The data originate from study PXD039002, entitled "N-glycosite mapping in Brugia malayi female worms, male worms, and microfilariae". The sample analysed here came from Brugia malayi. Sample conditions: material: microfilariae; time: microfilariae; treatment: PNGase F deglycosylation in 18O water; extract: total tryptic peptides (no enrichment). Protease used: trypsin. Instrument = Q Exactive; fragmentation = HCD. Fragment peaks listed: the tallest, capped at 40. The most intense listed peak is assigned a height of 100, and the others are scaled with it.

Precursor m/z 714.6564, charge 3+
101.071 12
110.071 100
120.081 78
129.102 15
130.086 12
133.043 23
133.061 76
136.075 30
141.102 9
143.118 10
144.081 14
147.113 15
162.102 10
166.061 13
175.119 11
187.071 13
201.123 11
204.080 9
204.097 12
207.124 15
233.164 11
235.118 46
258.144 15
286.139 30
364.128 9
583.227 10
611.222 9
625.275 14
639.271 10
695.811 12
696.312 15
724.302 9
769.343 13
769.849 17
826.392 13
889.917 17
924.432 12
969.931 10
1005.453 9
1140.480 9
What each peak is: 133.061 (y1) | 204.097 (y2) | 364.128 (y3) | 286.139 (b3) | 1140.480 (b10) | 639.271 (b11(2+)) | 695.811 (b12(2+)) | 769.343 (b13(2+)) | 889.917 (b15(2+)) | 969.931 (b16(2+)) | 1005.453 (b17(2+)) | 187.071 (y2-NH3) | 258.144 (a3) | 207.124 (internal PH-CO) | 235.118 (internal PH) | 611.222 (internal PTDC(cam)H) | 724.302 (internal PTDC(cam)HL) | 101.071 (immonium Q) | 110.071 (immonium H) | 120.081 (immonium F) | 133.043 (immonium C(cam)) | 696.312 (b12(2+) 13C) | 769.849 (b13(2+) 13C)
Likeliest peptide: DGLFPHPTDC(cam)HLFIQC(cam)AN, 0.90
Precursor mass error: +0.7 ppm; Backbone bonds with an ion: 8 of 17; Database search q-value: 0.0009; Observed mass: 2140.947 Da